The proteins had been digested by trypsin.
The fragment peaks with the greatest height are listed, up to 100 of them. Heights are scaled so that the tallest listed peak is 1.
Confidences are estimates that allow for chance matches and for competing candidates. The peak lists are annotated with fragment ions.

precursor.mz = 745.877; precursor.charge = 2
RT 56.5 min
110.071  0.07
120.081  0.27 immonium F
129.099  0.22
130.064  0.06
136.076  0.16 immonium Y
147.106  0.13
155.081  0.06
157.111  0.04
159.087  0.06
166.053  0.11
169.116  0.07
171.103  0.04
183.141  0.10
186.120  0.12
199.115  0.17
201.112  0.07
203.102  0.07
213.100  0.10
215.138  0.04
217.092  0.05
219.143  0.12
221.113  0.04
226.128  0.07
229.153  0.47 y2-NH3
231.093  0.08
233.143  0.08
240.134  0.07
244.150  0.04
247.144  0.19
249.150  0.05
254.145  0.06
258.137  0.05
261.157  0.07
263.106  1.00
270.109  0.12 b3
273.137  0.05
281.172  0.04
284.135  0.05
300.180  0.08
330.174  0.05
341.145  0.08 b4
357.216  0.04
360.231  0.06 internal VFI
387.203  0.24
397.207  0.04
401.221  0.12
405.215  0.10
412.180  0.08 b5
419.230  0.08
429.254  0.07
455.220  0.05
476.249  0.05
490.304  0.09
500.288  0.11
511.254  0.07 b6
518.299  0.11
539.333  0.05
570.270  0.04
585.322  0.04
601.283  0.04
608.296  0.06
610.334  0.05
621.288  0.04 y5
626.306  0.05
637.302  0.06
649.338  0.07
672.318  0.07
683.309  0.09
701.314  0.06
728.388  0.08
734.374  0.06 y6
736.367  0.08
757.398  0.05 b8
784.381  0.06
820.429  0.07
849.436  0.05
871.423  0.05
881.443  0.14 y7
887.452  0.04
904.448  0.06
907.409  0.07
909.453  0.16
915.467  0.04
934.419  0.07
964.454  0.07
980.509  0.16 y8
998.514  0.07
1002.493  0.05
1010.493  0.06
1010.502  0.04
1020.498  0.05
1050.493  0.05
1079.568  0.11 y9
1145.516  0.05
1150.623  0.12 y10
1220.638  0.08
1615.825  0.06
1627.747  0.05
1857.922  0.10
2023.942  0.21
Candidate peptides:
1. DPGAAVVFIN(-nh3)DYVK: low
Observed mass: 1489.739 Da